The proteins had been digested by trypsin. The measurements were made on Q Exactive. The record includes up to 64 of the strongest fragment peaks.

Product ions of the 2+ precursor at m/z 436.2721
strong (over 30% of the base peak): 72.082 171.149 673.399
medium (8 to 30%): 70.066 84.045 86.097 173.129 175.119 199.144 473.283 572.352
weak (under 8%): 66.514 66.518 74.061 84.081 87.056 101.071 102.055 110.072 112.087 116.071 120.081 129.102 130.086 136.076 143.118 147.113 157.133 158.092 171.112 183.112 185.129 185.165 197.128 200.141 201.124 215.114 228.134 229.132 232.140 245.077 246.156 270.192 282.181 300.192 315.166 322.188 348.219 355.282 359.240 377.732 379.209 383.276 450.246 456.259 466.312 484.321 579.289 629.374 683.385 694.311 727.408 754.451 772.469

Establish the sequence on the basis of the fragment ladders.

A neutral mass of 870.530 Da follows from the precursor at m/z 436.2721 with charge 2+.

y ions read from the C-terminal end; the starting point is water plus a proton (19.018):
y1 175.119: +156.101 = R
y2 246.156: +71.037 = A
y3 359.240: +113.084 = L/I
y4 473.283: +114.043 = N
y5 572.352: +99.069 = V
y6 673.399: +101.047 = T
y7 772.469: +99.070 = V
From the last y ion to the whole peptide (MH+): 99.07 = V

b ladder as read from the N-terminus, with a proton (1.007) as the base:
b2 199.144: +198.137 = maybe V + V
b3 300.192: +101.048 = T

Matched to VVTVNIAR, 870.529 Da calc. Caveat: nothing in these steps tells L from I.

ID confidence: 99%
Labelled peaks: 72.082: imm(V), 74.061: imm(T), 86.097: imm(L/I), 87.056: imm(N), 112.087: imm(R-17), 157.133: int(IA-28), 158.092: y1-17, 171.149: a2, 173.129: int(VT-28), 175.119: y1, 183.112: int(VT-18), 185.129: int(IA), 199.144: b2, 200.141: int(NI-28), 201.124: int(VT), 228.134: int(NI), 229.132: y2-17, 246.156: y2, 282.181: b3-18, 300.192: b3, 315.166: int(TVN), 359.240: y3, 377.732: y7-18^2, 456.259: y4-17, 473.283: y4, 572.352: y5, 673.399: y6, 754.451: y7-18, 772.469: y7
Further peaks fit a co-eluting peptide: RLITQDEAFGR (3+, m/z 435.90): 232.140: y2, 270.192: b2, 379.209: y3, 383.276: b3, 450.246: y4, 484.321: b4, 579.289: y5, 694.311: y6, 727.408: b6